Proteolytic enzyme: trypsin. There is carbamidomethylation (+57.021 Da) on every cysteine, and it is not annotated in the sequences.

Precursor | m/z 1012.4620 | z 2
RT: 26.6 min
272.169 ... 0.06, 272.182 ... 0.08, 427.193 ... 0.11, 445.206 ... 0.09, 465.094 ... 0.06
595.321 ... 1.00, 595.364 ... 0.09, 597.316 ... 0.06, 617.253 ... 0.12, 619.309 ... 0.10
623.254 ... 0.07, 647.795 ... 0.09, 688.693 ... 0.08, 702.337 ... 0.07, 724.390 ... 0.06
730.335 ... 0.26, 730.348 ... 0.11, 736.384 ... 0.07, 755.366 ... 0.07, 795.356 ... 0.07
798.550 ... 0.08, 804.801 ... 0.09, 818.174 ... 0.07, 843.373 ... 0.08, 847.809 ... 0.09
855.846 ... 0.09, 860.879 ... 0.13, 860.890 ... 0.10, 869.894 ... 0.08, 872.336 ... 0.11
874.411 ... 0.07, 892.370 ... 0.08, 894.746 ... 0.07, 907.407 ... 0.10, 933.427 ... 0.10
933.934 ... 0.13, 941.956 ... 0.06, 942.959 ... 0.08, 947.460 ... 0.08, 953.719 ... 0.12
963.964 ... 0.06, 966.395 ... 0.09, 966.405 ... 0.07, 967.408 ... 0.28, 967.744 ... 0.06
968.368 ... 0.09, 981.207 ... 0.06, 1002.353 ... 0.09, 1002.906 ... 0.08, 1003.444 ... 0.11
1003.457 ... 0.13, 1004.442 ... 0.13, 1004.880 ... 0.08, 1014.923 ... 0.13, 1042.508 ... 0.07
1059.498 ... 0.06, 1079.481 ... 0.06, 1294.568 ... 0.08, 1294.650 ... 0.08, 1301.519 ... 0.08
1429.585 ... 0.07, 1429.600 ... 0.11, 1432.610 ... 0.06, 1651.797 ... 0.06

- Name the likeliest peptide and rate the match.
  ASQSAGDINTIY[Phospho]QPPEPR
Posterior probability: 0.99

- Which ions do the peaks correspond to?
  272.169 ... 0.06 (y2), 272.182 ... 0.08 (?), 427.193 ... 0.11 (b5-H2O), 445.206 ... 0.09 (b5), 465.094 ... 0.06 (?)
595.321 ... 1.00 (y5), 595.364 ... 0.09 (?), 597.316 ... 0.06 (?), 617.253 ... 0.12 (b7), 619.309 ... 0.10 (?)
623.254 ... 0.07 (?), 647.795 ... 0.09 (y10++), 688.693 ... 0.08 (?), 702.337 ... 0.07 (a8), 724.390 ... 0.06 (?)
730.335 ... 0.26 (b8), 730.348 ... 0.11 (?), 736.384 ... 0.07 (?), 755.366 ... 0.07 (?), 795.356 ... 0.07 (?)
798.550 ... 0.08 (?), 804.801 ... 0.09 (?), 818.174 ... 0.07 (?), 843.373 ... 0.08 (?), 847.809 ... 0.09 (?)
855.846 ... 0.09 (?), 860.879 ... 0.13 (y15-NH3++), 860.890 ... 0.10 (?), 869.894 ... 0.08 (?), 872.336 ... 0.11 (?)
874.411 ... 0.07 (?), 892.370 ... 0.08 (?), 894.746 ... 0.07 (?), 907.407 ... 0.10 (?), 933.427 ... 0.10 (y16++)
933.934 ... 0.13 (y16++ isotope), 941.956 ... 0.06 (?), 942.959 ... 0.08 (?), 947.460 ... 0.08 (?), 953.719 ... 0.12 (?)
963.964 ... 0.06 (?), 966.395 ... 0.09 (?), 966.405 ... 0.07 (y7), 967.408 ... 0.28 (?), 967.744 ... 0.06 (?)
968.368 ... 0.09 (?), 981.207 ... 0.06 (?), 1002.353 ... 0.09 (?), 1002.906 ... 0.08 (?), 1003.444 ... 0.11 (?)
1003.457 ... 0.13 (prec-H2O++), 1004.442 ... 0.13 (?), 1004.880 ... 0.08 (?), 1014.923 ... 0.13 (?), 1042.508 ... 0.07 (?)
1059.498 ... 0.06 (?), 1079.481 ... 0.06 (y8), 1294.568 ... 0.08 (y10), 1294.650 ... 0.08 (?), 1301.519 ... 0.08 (b12)
1429.585 ... 0.07 (?), 1429.600 ... 0.11 (b13), 1432.610 ... 0.06 (?), 1651.797 ... 0.06 (?)

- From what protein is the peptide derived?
  Mitogen-activated protein kinase kinase kinase 3 (MAP3K3, Q99759), residues 144 to 161.